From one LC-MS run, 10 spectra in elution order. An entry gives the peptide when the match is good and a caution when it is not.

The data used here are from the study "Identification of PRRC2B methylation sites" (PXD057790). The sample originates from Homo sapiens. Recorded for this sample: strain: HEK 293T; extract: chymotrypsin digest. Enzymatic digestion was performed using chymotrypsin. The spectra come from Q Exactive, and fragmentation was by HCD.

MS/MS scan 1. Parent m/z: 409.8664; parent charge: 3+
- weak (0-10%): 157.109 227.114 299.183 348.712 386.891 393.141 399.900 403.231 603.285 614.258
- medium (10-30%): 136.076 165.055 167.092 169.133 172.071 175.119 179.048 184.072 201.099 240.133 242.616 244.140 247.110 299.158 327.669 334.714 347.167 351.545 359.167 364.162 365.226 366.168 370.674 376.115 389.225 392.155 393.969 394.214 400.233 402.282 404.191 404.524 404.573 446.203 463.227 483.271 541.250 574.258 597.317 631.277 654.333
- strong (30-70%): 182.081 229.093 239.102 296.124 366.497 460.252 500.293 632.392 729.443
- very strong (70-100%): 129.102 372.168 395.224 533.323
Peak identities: 227.114 [b2-NH3], 244.140 [b2], 299.158 [y5^2], 327.669 [y6^2], 359.167 [b3], 403.231 [y3], 404.191 [prec-NH3^3], 404.524 [prec-NH3^3 13C], 446.203 [b4], 460.252 [y4], 574.258 [b5], 597.317 [y5], 603.285 [a6], 614.258 [b6-NH3], 631.277 [b6], 654.333 [y6]
Plausible peptides:
  SRDSQGHGRDL, 99%
Share of listed intensity explained: 18%

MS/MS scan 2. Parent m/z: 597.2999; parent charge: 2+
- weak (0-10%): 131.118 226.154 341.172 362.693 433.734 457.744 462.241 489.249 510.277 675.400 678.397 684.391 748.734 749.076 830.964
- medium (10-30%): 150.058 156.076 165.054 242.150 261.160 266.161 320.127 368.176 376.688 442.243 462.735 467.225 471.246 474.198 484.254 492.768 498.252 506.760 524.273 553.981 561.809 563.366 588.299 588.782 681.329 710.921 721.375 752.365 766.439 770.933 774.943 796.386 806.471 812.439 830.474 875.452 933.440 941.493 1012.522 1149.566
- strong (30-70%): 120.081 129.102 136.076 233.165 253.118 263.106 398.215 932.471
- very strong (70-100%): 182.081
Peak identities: 120.081 [F immonium], 136.076 [Y immonium], 182.081 [y1], 233.165 [a2], 253.118 [y2], 261.160 [b2], 266.161 [int. HK], 398.215 [b3], 462.241 [b8-H2O^2], 462.735 [b8-NH3^2], 467.225 [y8^2], 471.246 [b8^2], 498.252 [b9-NH3^2], 506.760 [b9^2], 588.299 [prec-H2O^2], 588.782 [prec-NH3^2], 684.391 [b6], 796.386 [y7], 812.439 [b7], 933.440 [y8], 941.493 [b8], 1012.522 [b9]
Plausible peptides:
  FLHKSAQEAY, 95%
Share of listed intensity explained: 48%

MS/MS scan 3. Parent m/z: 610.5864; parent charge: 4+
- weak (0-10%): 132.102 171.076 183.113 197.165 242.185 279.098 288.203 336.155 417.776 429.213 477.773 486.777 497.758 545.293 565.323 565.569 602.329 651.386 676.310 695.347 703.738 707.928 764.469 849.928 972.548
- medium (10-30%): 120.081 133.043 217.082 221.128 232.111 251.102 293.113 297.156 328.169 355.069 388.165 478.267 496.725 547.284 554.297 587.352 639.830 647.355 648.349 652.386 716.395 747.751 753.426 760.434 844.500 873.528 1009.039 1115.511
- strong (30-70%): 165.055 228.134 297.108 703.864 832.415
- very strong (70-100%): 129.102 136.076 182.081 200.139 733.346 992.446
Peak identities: 136.076 [Y immonium], 182.081 [y1], 242.185 [b2], 279.098 [y2-H2O], 297.108 [y2], 647.355 [b6], 651.386 [b12^2], 652.386 [b18^3], 707.928 [b13^2], 753.426 [b21^3], 760.434 [b7], 764.469 [b14^2], 873.528 [b8]
Plausible peptides:
  KIGQGYLIKDGKLIKNNASTDY, 90%
Share of listed intensity explained: 25%

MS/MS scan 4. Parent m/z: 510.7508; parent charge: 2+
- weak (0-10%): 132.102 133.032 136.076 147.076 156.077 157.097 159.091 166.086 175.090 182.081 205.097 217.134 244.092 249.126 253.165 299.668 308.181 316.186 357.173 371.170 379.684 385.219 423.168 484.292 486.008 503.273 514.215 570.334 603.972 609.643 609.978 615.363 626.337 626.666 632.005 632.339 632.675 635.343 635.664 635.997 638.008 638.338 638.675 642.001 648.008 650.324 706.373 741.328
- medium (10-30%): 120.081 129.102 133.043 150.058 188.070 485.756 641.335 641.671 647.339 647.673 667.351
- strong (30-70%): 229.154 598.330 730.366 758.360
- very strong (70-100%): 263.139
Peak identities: 120.081 [F immonium], 133.043 [C(cam) immonium], 166.086 [y1], 253.165 [b2-NH3], 263.139 [y2], 299.668 [b5^2], 371.170 [b6-NH3^2], 379.684 [b6^2], 385.219 [b3], 423.168 [y3], 484.292 [b4], 570.334 [a5], 598.330 [b5], 730.366 [a6], 741.328 [b6-NH3], 758.360 [b6]
Plausible peptides:
  LRDVNC[+57.0215]PF, 90%
Share of listed intensity explained: 47%

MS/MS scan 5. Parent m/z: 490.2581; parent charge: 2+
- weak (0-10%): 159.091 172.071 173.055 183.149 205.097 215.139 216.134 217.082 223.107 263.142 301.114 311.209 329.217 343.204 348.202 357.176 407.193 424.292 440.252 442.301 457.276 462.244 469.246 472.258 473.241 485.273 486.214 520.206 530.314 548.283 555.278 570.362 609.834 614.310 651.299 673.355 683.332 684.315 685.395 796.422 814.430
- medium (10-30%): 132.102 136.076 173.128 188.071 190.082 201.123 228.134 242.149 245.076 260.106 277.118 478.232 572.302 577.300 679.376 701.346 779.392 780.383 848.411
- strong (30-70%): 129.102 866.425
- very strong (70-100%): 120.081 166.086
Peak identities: 120.081 [F immonium], 166.086 [y1], 173.128 [a2], 201.123 [b2], 216.134 [int. SK], 217.082 [int. DE-CO], 242.149 [int. LQ], 245.076 [int. DE], 277.118 [y2-H2O], 311.209 [b3-H2O], 329.217 [b3], 357.176 [int. LQD], 424.292 [b4-H2O], 442.301 [b4], 457.276 [int. SKLQ], 485.273 [int. KLQD], 520.206 [y4-H2O], 570.362 [b5], 651.299 [y5], 779.392 [y6], 796.422 [b7-H2O], 814.430 [b7], 848.411 [y7-H2O], 866.425 [y7]
Plausible peptides:
  ISKLQDEF, 99%
Share of listed intensity explained: 52%

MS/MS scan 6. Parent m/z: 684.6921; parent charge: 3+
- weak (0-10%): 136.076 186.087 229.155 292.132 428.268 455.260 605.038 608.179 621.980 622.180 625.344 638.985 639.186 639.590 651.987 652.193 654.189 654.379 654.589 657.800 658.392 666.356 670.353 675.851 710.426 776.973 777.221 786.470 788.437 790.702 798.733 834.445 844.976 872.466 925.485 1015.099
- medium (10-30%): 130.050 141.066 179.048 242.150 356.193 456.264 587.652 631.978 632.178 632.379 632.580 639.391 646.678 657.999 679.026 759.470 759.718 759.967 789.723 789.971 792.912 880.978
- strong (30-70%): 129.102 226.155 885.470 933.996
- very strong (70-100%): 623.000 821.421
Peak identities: -
Plausible peptides: no peptide assigned

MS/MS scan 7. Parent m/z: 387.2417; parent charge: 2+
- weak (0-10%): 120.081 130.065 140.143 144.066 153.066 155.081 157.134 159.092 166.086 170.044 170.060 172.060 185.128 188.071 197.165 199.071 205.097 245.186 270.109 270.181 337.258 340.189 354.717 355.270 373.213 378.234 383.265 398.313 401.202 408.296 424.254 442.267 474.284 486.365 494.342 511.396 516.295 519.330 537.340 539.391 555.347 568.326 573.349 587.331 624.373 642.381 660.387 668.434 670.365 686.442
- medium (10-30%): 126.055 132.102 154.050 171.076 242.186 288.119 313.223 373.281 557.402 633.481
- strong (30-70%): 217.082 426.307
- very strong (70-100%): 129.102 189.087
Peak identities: 132.102 [y1], 157.134 [int. AI-CO], 185.128 [int. AI], 189.087 [a2], 199.071 [b2-H2O], 217.082 [b2], 242.186 [int. IK], 245.186 [y2], 270.109 [b3-H2O], 288.119 [b3], 313.223 [int. AIK], 355.270 [y3-H2O], 373.281 [y3], 378.234 [prec-H2O^2], 401.202 [b4], 426.307 [int. AIKI], 442.267 [int. EAIK], 486.365 [y4], 557.402 [y5], 624.373 [b6-H2O], 642.381 [b6], 668.434 [y6-H2O], 686.442 [y6]
Plausible peptides:
  SEAIKIL, 95%
Share of listed intensity explained: 57%

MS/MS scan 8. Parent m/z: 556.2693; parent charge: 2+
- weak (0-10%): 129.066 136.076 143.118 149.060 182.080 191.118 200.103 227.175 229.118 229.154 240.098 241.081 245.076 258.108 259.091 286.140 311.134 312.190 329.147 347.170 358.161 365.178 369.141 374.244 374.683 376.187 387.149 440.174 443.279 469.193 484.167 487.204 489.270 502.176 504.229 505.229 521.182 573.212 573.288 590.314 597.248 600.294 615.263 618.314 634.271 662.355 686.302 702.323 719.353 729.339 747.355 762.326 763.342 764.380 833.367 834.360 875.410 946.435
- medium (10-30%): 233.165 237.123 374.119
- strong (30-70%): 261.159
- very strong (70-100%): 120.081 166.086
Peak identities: 120.081 [F immonium], 166.086 [y1], 200.103 [int. QA], 229.118 [int. ID], 233.165 [a2], 237.123 [y2], 240.098 [int. EQ-H2O], 241.081 [int. EE-H2O], 245.076 [int. DE], 258.108 [int. EQ], 259.091 [int. EE], 261.159 [b2], 311.134 [int. EQA-H2O], 329.147 [int. EQA], 347.170 [y3-H2O], 358.161 [int. IDE], 365.178 [y3], 369.141 [int. EEQ-H2O], 374.119 [int. DEE], 374.244 [b3], 376.187 [int. FID], 387.149 [int. EEQ], 487.204 [int. IDEE], 489.270 [b4], 502.176 [int. DEEQ], 505.229 [int. FIDE], 590.314 [a5], 618.314 [b5], 729.339 [b6-H2O], 747.355 [b6], 833.367 [y7-H2O], 875.410 [b7]
Plausible peptides:
  IFIDEEQAF, 98%
Share of listed intensity explained: 83%

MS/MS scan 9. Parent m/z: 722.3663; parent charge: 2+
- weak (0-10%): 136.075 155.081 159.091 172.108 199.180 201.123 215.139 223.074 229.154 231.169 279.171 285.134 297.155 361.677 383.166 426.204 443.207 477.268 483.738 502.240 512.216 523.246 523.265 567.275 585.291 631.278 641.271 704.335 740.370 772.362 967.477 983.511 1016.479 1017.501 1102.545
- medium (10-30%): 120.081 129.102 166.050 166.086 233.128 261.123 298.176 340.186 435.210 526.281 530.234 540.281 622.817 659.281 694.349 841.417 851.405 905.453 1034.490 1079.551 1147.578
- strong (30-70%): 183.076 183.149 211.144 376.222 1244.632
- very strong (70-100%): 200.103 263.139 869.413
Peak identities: 120.081 [F immonium], 166.086 [y1], 172.108 [a2], 183.076 [b2-NH3], 200.103 [b2], 279.171 [y2], 297.155 [b3], 340.186 [int. PLE], 376.222 [y3], 383.166 [int. SGTH], 585.291 [int. PLESGT], 622.817 [y11^2], 905.453 [y8], 1016.479 [y9-H2O], 1034.490 [y9], 1147.578 [y10], 1244.632 [y11]
Plausible peptides:
  AQPLESGTHFPLF, 99%
Share of listed intensity explained: 39%

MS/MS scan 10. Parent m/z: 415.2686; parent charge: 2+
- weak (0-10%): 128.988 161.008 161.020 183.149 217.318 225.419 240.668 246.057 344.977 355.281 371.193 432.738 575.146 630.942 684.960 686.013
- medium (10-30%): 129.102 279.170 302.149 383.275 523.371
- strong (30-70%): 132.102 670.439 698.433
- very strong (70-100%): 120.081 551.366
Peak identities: 120.081 [F immonium], 132.102 [y1], 240.668 [b4^2], 279.170 [y2], 355.281 [a3], 383.275 [b3], 523.371 [a5], 551.366 [b5], 670.439 [a6], 698.433 [b6]
Plausible peptides:
  RLLPAFL, 70%